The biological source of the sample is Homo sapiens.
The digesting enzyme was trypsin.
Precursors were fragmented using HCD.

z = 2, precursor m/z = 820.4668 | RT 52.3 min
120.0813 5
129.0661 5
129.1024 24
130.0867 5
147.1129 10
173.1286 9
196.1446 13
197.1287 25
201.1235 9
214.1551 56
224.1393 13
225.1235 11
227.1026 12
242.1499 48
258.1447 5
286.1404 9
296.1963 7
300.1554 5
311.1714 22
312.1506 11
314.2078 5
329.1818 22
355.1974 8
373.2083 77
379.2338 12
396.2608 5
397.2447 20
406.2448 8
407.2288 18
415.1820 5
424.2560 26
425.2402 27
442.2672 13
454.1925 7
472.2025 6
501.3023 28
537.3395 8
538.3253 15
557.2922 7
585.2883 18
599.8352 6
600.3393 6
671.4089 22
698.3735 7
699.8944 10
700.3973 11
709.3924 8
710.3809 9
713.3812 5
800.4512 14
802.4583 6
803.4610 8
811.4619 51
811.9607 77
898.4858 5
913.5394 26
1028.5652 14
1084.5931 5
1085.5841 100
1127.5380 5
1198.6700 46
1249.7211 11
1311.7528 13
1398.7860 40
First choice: QLSLLGDLEGLKPQ[+0.9840]K [high, 99%]
Theoretical neutral mass: 1638.9192 Da
Mass error: -0.1 ppm
Bonds covered: 11 of 14
Protein's organism: Homo sapiens
Measured neutral mass: 1638.919 Da
Fragment matches: 129.1024 [y1-H2O], 130.0867 [y1-NH3], 147.1129 [y1], 173.1286 [internal LS-CO], 201.1235 [internal LS], 214.1551 [a2], 224.1393 [b2-H2O], 225.1235 [b2-NH3], 227.1026 [internal PQ[+0.9840]], 242.1499 [b2], 258.1447 [y2-H2O], 286.1404 [internal LGD], 296.1963 [internal LSL-H2O], 300.1554 [internal LEG], 311.1714 [b3-H2O], 314.2078 [internal LSL], 329.1818 [b3], 355.1974 [y3-H2O], 373.2083 [y3], 396.2608 [internal GLKP], 415.1820 [internal GDLE], 424.2560 [b4-H2O], 425.2402 [b4-NH3], 442.2672 [b4], 501.3023 [y4], 537.3395 [b5-H2O], 538.3253 [b5-NH3], 599.8352 [y11^2], 600.3393 [y11^2 iso1], 671.4089 [y6], 699.8944 [y13^2], 700.3973 [y13^2 iso1], 709.3924 [b7-H2O], 800.4512 [y7], 811.4619 [prec-H2O^2], 811.9607 [prec-NH3^2], 913.5394 [y8], 1028.5652 [y9], 1085.5841 [y10], 1198.6700 [y11], 1249.7211 [b12-H2O], 1311.7528 [y12], 1398.7860 [y13]